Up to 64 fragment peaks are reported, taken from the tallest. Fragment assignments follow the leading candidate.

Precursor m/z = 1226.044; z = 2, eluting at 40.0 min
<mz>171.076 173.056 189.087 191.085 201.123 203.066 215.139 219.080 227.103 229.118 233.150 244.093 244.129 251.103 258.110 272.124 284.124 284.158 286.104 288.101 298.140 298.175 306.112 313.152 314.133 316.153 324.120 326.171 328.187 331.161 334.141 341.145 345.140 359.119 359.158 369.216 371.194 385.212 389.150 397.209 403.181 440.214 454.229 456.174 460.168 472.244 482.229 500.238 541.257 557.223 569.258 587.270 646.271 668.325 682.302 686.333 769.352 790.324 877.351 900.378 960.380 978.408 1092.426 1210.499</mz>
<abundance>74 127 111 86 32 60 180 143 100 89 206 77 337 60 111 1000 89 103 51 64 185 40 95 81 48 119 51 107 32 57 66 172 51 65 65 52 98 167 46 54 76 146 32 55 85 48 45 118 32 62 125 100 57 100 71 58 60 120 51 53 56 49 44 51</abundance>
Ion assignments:
- y2 +TL, 233.15
- b2 +DG, 173.06
- b3 +V, 272.12
- b4 +L, 385.21
- b5 +D, 500.24
- b6 +S, 587.27
- b7 +V, 686.33
- y2-H2O, 215.14
- b5-H2O, 482.23
- b6-H2O, 569.26
- b7-H2O, 668.33
- a3, 244.13
- a5, 472.24
- SMS-H2O internal, 288.10
- LDS-H2O internal, 298.14
- SMS internal, 306.11
- DSK-H2O internal, 313.15
- LDS internal, 316.15
- VLD internal, 328.19
- DSK internal, 331.16
- TDQ internal, 345.14
- DQD internal, 359.12
- DSVT internal, 403.18
- TDQD internal, 460.17
Interpretation: DGVLDSVTDQDSKDSTYSMSSTL
P(correct): 90%
Mods: none; Molecular formula: C99H159N25O45S; Explained intensity: 55%; Cleavages seen: 7 of 22; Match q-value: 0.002; Observed mass: 2450.073 Da; Specificity: one end was not made by the enzyme

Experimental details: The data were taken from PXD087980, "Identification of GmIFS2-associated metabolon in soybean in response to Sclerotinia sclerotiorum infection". This sample is of Glycine max origin. The sample: strain: Williams 82; material: stem; genotype: GmIFS2-YFP transgenic; treatment: Sclerotinia sclerotiorum infection; extract: anti-GFP co-immunoprecipitation. Proteins were digested with trypsin. Measured on Q Exactive.